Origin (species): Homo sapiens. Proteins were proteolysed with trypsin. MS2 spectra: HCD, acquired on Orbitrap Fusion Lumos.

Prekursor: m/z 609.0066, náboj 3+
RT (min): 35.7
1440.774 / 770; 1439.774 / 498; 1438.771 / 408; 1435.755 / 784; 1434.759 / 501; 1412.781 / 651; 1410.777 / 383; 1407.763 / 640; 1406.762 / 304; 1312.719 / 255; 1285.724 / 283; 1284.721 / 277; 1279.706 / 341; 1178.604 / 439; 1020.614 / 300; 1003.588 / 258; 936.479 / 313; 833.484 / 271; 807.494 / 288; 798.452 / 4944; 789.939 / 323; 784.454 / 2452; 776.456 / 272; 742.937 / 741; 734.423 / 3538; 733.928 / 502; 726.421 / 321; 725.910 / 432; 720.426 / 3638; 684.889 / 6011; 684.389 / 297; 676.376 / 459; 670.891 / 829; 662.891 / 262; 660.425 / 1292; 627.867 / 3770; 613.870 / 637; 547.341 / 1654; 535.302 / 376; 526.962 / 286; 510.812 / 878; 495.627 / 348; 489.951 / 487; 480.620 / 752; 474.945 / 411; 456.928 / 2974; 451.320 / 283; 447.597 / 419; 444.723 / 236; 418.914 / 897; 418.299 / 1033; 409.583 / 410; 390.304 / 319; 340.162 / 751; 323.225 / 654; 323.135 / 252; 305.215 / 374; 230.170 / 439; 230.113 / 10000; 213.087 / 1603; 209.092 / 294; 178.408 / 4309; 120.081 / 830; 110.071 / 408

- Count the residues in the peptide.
  Peptide length = 13 residues.

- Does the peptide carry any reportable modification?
  Yes (a TMTpro tag on the N-terminus).

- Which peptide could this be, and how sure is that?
  [TMTpro]-IELFGRPHNVQPN
Conf.: firm, 99%

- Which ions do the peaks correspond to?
  110.07  imm H
120.08  imm F
213.09  y2-NH3+
230.11  y2+
305.22  tag ion
340.16  y3-H2O+
390.30  a1+
418.30  b1+
510.81  b6++
547.34  b2+
627.87  b8++
660.43  b3+
676.38  b9-NH3++
684.89  b9++
725.91  b10-NH3++
734.42  b10++
789.94  b11-NH3++
798.45  b11++
807.49  b4+
1003.59  b6-NH3+
1020.61  b6+

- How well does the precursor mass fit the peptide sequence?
  +0.7 ppm, based on a calculated m/z of 609.0062.